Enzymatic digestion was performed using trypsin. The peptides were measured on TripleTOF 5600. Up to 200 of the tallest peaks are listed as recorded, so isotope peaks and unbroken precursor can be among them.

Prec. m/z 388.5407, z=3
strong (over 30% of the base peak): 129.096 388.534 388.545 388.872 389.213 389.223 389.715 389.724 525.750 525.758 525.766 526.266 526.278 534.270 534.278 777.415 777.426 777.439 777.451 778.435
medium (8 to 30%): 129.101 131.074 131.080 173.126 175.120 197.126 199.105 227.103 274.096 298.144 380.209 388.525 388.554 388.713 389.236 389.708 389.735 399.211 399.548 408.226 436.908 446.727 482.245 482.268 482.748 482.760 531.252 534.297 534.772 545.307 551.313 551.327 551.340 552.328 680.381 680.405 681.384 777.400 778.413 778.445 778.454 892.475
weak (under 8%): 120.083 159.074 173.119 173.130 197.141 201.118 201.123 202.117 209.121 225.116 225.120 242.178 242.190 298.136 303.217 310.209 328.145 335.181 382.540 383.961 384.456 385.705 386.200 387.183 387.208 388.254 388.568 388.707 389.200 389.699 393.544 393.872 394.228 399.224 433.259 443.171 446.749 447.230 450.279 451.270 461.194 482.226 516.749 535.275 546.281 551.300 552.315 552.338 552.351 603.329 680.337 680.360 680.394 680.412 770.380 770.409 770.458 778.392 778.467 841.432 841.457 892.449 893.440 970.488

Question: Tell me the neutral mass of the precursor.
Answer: It is 1162.600 Da, since (m/z − 1.00728) × 3 gives that value.

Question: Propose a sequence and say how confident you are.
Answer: LSADPETFKR
Match probability: 0.99

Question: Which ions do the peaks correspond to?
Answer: immonium F 120.083 | a2 173.130 | y1 175.120 | b2 201.123 | y2 303.217 | y6-18^2+ 380.209 | precursor-18^3+ 382.540 | y3-17 433.259 | y7^2+ 446.727 | y7^2+ iso1 447.230 | y3 450.279 | y8^2+ 482.245 | y8^2+ iso1 482.748 | y9-18^2+ 516.749 | y9^2+ 525.766 | y9^2+ iso1 526.266 | y4-17 534.297 | y4 551.327 | y4 iso1 552.328 | y5 680.381 | y6 777.426 | y7 892.449

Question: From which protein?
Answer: Chlorophyll a-b binding protein of LHCII type I, chloroplastic (cabII-1, P14273), residues 72 to 81; number of other genes with the same peptide: 12.